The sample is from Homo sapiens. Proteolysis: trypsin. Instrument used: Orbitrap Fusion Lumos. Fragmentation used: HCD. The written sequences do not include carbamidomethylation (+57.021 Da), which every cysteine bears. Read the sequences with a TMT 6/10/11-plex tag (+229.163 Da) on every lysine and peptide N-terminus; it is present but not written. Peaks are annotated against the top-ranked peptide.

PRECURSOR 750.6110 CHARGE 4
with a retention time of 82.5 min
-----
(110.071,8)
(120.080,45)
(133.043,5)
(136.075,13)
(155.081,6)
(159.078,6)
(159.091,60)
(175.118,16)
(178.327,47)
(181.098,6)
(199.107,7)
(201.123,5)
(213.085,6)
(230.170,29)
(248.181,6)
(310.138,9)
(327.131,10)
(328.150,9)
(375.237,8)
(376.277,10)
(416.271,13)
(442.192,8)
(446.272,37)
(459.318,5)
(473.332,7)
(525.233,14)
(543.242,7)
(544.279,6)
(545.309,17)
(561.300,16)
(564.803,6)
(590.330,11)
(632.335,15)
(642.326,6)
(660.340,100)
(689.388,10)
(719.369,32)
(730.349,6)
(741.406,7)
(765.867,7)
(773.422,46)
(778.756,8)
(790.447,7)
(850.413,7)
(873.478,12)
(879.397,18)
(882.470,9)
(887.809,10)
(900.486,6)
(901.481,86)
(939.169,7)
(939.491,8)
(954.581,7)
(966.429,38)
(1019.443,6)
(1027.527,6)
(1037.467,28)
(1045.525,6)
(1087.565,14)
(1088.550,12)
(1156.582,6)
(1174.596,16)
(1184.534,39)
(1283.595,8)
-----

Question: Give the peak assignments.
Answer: y(1) (175.118), y(3) (375.237), y(4) (446.272), y(5) (561.300), y(6) (632.335), y(7) (719.369), y(8) (879.397), y(9) (966.429), y(10) (1037.467), y(11) (1184.534), y(12) (1283.595), b(2) (416.271), b(3) (545.309), b(4) (660.340), b(5) (773.422), b(6) (901.481), b(7) (1087.565), b(8) (1174.596), y(5)-NH3 (544.279), b(4)-H2O (642.326), b(8)-H2O (1156.582), int. AS (159.078), int. PT-H2O (181.098), int. PT (199.107), int. TV (201.123), int. PTE-H2O (310.138), int. PTE (328.150), int. PTEN (442.192), int. PTENT (543.242), Imm-F (120.080), Imm-C(cam) (133.043), Imm-W (159.091), cleaved tag (230.170)

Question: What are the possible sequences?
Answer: SVEDLQWSPTENTVFASCSADASIR
ID confidence: 99%